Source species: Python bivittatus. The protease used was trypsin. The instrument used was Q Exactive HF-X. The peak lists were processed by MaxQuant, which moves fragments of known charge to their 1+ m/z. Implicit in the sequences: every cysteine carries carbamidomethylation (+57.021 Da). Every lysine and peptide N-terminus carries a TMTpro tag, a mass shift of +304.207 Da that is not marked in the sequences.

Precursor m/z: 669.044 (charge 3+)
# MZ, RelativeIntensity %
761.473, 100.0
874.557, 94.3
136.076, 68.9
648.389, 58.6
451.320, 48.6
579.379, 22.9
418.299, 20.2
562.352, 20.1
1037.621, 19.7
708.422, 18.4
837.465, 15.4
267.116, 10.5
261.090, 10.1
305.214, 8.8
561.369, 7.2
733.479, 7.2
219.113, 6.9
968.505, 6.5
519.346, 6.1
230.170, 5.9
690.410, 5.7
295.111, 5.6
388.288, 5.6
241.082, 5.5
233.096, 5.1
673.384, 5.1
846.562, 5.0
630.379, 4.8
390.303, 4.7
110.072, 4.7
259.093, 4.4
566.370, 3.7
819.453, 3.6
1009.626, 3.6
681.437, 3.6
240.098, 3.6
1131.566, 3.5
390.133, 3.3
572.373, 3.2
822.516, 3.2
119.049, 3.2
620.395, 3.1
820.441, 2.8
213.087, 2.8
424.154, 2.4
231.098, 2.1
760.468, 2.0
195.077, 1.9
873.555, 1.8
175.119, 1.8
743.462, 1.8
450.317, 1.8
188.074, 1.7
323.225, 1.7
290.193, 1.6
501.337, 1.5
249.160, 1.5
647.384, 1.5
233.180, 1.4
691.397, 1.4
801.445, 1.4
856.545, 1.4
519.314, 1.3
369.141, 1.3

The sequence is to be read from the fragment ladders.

Precursor neutral mass is 2004.110 Da (m/z 669.044, charge state 3+).

y ladder as read from the C-terminus, with water plus a proton (19.018) as the base:
y1 451.320: +432.302 = K(+304.21)
y2 579.379: +128.059 = Q
y3 708.422: +129.043 = E
y4 837.465: +129.043 = E
y5 968.505: +131.040 = M
y6 1131.566: +163.061 = Y
Gap between the last y ion and the whole peptide (MH+): 873.55 = a mass that would fit H + K(+304.21), after taking off the terminal +304.21

The b series is read from the N-terminus and starts from a proton (1.007):
b1 418.299: +417.292 = L/I with the terminal +304.21
b2 519.346: +101.047 = T
b3 648.389: +129.043 = E
b4 761.473: +113.084 = L/I
b5 874.557: +113.084 = L/I
b6 1037.621: +163.064 = Y

Assigned peptide ITELLYMEEQK, theoretical mass 2004.110 Da. Caveat: nothing in these steps tells L from I.

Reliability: very strong
Peak assignments: {"761.473": "b4", "874.557": "b5", "136.076": "imm(Y)", "648.389": "b3", "451.320": "y1", "579.379": "y2", "418.299": "b1", "562.352": "y2-NH3", "1037.621": "b6", "708.422": "y3", "837.465": "y4", "267.116": "internal YM-CO", "261.090": "internal ME", "305.214": "intact tag", "561.369": "y2-H2O", "733.479": "a4", "968.505": "y5", "519.346": "b2", "690.410": "y3-H2O", "295.111": "internal YM", "241.082": "internal EE-H2O", "233.096": "internal ME-CO", "846.562": "a5", "630.379": "b3-H2O", "390.303": "a1", "259.093": "internal EE", "819.453": "y4-H2O", "1009.626": "a6", "1131.566": "y6", "390.133": "internal MEE", "620.395": "a3", "820.441": "y4-NH3", "213.087": "internal TE-H2O", "424.154": "internal YME", "231.098": "internal TE", "743.462": "b4-H2O", "290.193": "y2++", "501.337": "b2-H2O", "691.397": "y3-NH3", "856.545": "b5-H2O"}